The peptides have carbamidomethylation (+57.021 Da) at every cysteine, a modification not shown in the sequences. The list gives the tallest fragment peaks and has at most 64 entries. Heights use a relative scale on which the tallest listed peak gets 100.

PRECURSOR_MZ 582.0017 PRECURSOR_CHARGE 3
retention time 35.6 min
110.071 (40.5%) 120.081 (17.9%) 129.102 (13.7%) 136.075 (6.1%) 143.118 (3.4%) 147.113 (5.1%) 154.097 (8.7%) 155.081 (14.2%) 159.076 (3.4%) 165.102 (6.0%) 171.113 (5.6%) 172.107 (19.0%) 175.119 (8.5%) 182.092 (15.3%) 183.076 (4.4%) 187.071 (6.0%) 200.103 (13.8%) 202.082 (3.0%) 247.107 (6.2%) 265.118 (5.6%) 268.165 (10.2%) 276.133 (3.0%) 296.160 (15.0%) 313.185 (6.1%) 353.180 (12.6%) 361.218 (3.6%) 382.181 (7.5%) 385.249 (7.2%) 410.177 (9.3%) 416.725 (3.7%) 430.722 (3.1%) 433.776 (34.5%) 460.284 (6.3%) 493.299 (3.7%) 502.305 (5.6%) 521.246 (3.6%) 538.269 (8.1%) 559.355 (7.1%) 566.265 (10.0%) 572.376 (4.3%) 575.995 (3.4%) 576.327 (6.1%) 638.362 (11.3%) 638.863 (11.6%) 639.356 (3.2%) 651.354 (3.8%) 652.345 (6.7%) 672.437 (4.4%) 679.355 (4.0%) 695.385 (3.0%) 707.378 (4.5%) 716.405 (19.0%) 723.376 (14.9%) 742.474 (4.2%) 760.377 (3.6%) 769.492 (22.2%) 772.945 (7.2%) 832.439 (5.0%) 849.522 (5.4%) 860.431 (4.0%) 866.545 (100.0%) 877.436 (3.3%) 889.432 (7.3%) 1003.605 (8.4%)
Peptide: QAIGVSNAHPPLVVVSR
ID confidence: near certain, 99%
Molecular formula: C77H130N24O22
Monoisotopic mass: 1742.9792 Da
Matched intensity: 71%
Bond coverage: 11 of 16
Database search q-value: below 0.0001
Neutral mass: 1742.983 Da
Residues whose order the peaks leave open: Q1-A2, G4-V5, S6-A8, V15-S16
Identified fragments: 110.071: imm. H; 143.118: internal-IG-CO; 171.113: internal-IG; 172.107: a2; 175.119: y1; 182.092: b2-H2O; 183.076: b2-NH3; 200.103: b2; 202.082: internal-SN; 296.160: b3-NH3; 313.185: b3; 353.180: b4-NH3; 361.218: y3; 385.249: y7 2+; 410.177: internal-SNAH; 430.722: b9-H2O 2+; 433.776: y8 2+; 460.284: y4; 493.299: y9-H2O 2+; 502.305: y9 2+; 559.355: y5; 575.995: parent-H2O 3+; 576.327: parent-NH3 3+; 638.362: y12 2+; 638.863: y12 2+ iso1; 652.345: b7-H2O; 672.437: y6; 716.405: y14 2+; 723.376: b8-H2O; 769.492: y7; 772.945: y15 2+; 849.522: y8-NH3; 860.431: b9-H2O; 866.545: y8; 1003.605: y9

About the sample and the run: The enzyme used for digestion was trypsin. MS/MS on Q Exactive, fragmentation by HCD.